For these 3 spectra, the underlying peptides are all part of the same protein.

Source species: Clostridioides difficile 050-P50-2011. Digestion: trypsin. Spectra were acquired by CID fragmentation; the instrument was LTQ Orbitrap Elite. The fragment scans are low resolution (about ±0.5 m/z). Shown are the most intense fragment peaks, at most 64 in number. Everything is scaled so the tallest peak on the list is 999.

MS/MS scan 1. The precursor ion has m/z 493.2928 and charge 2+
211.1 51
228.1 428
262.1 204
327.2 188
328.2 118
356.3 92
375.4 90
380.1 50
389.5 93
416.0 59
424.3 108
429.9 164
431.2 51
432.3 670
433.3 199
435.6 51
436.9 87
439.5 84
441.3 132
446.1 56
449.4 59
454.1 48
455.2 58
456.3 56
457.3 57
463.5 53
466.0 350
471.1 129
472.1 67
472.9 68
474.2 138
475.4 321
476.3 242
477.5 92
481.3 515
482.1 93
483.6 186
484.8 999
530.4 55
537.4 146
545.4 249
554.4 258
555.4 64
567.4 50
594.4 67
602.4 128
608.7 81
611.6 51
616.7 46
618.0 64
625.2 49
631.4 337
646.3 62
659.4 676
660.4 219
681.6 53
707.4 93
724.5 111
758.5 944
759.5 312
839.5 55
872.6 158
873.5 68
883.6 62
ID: INVNLGISR
Confidence in the match: almost certain
Assignments: 484.8: precursor-H2O++ | 758.5: y7 | 659.4: y6 | 432.3: y4 | 228.1: b2 | 759.5: y7 isotope | 554.4: b5 | 545.4: y5 | 660.4: y6 isotope | 262.1: y2 | 433.3: y4 isotope | 327.2: b3 | 872.6: y8 | 537.4: b5-NH3 | 441.3: b4 | 724.5: b7 | 424.3: b4-NH3 | 707.4: b7-NH3 | 375.4: y3 | 436.9: y8++ | 873.5: y8 isotope | 594.4: b6-NH3 | 555.4: b5 isotope | 211.1: b2-NH3

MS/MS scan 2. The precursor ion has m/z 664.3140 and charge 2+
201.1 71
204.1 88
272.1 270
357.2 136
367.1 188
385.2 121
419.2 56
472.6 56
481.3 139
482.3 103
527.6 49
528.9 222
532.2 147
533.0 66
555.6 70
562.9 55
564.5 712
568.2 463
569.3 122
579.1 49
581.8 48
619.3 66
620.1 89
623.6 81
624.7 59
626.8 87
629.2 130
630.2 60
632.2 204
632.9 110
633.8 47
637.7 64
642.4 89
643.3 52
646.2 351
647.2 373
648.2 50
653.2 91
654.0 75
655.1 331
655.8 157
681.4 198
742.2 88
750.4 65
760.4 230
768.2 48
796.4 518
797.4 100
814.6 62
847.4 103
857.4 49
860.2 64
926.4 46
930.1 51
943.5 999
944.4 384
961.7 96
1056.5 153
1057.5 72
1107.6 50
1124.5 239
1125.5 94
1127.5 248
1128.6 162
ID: AEAIM[+15.9949]DLSNYGK
Confidence in the match: almost certain
Assignments: 943.5: y8 | 564.5: y10++ | 796.4: y7 | 568.2: y5 | 944.4: y8 isotope | 647.2: b6 | 655.1: precursor-H2O++ | 272.1: b3 | 1127.5: y10 | 1124.5: b10 | 760.4: b7 | 528.9: y9++ | 681.4: y6 | 367.1: y3 or b4-H2O | 1128.6: y10 isotope | 1056.5: y9 | 532.2: b5 | 481.3: y4 | 357.2: a4 | 629.2: b6-H2O or y11++ | 569.3: y5 isotope | 385.2: b4 | 847.4: b8 | 797.4: y7 isotope | 1125.5: b10 isotope | 204.1: y2 | 1057.5: y9 isotope | 201.1: b2 | 619.3: a6 | 648.2: b6 isotope | 1107.6: b10-NH3 | 926.4: y8-NH3

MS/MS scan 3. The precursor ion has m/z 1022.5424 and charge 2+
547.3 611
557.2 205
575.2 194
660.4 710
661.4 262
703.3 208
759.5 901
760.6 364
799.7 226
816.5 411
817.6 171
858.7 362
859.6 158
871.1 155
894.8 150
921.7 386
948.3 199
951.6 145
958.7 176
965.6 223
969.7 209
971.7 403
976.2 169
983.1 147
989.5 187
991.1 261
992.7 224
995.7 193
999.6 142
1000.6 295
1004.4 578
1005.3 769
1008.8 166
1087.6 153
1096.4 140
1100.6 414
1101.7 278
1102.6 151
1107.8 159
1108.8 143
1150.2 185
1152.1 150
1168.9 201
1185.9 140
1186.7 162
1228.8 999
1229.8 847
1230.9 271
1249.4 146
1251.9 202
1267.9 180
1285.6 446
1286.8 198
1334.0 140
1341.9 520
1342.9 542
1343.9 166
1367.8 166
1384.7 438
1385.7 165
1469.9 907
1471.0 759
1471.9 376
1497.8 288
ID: DSTDGVQIQELVVLGELTK
Confidence in the match: almost certain
Assignments: 1228.8: y11 | 1469.9: y13 | 759.5: y7 | 1229.8: y11 isotope | 1471.0: y13 isotope | 660.4: y6 | 547.3: y5 | 1342.9: y12 isotope | 1341.9: y12 | 1285.6: b12 | 1384.7: b13 | 1100.6: y10 | 816.5: b8 | 971.7: y9 | 921.7: y17++ | 760.6: y7 isotope | 858.7: y8 | 1497.8: b14 | 1101.7: y10 isotope | 661.4: y6 isotope | 703.3: b7 | 557.2: b6-H2O | 1286.8: b12 isotope | 575.2: b6 | 817.6: b8 isotope | 1367.8: b13-NH3 | 1385.7: b13 isotope | 1186.7: b11 | 859.6: y8 isotope | 871.1: y16++

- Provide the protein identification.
  Phosphomethylpyrimidine synthase (thiC, Q186R0).

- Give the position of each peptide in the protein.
  INVNLGISR (66-74), AEAIMDLSNYGK (94-105), DSTDGVQIQELVVLGELTK (235-253).

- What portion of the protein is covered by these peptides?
  Of 433 residues, they cover 40 (9%).